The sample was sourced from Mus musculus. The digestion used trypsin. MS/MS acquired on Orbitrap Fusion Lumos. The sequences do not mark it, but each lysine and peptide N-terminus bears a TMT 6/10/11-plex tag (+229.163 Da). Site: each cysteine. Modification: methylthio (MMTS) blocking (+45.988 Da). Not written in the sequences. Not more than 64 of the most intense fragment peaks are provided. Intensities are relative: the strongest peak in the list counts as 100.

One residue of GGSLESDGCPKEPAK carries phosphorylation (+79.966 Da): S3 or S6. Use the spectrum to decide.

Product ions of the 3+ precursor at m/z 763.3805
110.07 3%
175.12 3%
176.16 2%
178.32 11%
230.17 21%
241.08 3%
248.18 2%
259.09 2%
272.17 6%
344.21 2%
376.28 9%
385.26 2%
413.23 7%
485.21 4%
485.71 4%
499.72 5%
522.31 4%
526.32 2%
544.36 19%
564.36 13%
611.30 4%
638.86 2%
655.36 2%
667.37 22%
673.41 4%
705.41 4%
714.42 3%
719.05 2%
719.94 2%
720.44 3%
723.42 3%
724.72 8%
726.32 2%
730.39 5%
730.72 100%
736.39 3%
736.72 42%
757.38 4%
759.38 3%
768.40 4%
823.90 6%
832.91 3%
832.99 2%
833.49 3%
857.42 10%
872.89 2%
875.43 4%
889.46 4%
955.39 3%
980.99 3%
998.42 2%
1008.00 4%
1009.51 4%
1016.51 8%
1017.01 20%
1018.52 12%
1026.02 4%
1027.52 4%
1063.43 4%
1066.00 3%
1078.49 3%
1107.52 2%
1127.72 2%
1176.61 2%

y10^2 at 768.40 and y12^2 at 889.46 will fit S3 but will not fit S6. The location is S3: GGS[+79.9663]LESDGCPKEPAK.

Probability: 99%
Annotation:
230.17 intact tag
344.21 b2
376.28 y1
413.23 b3-H3PO4
526.32 b4-H3PO4
544.36 y3
564.36 y6^2
638.86 y7^2
655.36 b5-H3PO4
667.37 y8^2
673.41 y4
730.72 p-H3PO4^3
757.38 p-H2O^3
759.38 b11-H3PO4^2
768.40 y10^2
823.90 b12-H3PO4^2
857.42 b7-H3PO4
872.89 b12^2
889.46 y12^2
955.39 b7
1063.43 b9-H3PO4
1127.72 y6